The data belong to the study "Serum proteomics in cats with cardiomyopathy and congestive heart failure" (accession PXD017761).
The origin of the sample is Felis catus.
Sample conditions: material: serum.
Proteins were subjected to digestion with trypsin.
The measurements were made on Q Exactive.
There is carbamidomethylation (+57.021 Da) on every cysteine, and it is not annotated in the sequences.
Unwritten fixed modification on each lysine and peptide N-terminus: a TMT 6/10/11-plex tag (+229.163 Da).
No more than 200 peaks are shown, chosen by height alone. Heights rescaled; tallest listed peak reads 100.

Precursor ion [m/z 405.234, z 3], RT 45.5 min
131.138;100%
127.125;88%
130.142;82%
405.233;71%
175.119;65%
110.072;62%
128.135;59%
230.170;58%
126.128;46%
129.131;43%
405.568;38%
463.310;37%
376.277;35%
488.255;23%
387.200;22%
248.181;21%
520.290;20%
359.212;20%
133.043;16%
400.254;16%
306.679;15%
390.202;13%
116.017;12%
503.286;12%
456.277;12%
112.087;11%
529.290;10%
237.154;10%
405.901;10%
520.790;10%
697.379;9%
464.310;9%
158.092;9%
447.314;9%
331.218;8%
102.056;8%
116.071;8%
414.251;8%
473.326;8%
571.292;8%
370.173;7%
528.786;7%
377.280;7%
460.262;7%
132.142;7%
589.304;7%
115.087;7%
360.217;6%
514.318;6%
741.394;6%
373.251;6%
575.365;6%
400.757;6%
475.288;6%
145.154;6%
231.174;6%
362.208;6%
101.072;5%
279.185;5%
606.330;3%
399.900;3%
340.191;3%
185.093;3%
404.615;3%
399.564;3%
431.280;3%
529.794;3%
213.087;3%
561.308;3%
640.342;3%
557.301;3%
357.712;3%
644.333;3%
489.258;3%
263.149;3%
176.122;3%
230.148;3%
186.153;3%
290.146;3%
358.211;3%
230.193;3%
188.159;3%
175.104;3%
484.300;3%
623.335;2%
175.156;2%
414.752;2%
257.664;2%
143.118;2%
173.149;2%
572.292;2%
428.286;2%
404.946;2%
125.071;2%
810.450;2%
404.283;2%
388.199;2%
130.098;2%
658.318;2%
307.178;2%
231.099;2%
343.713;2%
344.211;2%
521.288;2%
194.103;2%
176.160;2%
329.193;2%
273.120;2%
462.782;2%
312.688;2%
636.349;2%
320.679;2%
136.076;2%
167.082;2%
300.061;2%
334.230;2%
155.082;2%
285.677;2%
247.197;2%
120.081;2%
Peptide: SRPSGIPDR, probability 0.99
PTMs: only the fixed ones
Chemical formula: C48[13C]4H89N16[15N]O16
Theoretical neutral mass: 1212.6778 Da
Explained intensity: 60%
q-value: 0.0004
Specificity: one end was not made by the enzyme
Order not fixed by the main ion series: S1-R2
Marked peaks:
112.09 → immonium R-17
126.13 → reporter ion
127.13 → reporter ion
128.14 → reporter ion
129.13 → reporter ion
130.14 → reporter ion
131.14 → reporter ion
132.14 → reporter ion M+1
158.09 → y1-17
175.12 → y1
176.12 → y1 M+1
194.10 → y3^2
230.17 → tag ion
231.17 → tag ion M+1
237.15 → b2^2
273.12 → y2-17
285.68 → b3^2
290.15 → y2
320.68 → b4-17^2
329.19 → b4^2
357.71 → b5^2
370.17 → y3-17
387.20 → y3
399.56 → precursor-17^3
399.90 → precursor-17^3 M+1
405.23 → precursor^3
405.57 → precursor^3 M+1
405.90 → precursor^3 M+2
414.25 → b6^2
414.75 → b6^2 M+1
456.28 → b2-17
462.78 → b7^2
520.29 → b8^2
520.79 → b8^2 M+1
521.29 → b8^2 M+2
557.30 → y5
644.33 → y6
697.38 → b5-17
741.39 → y7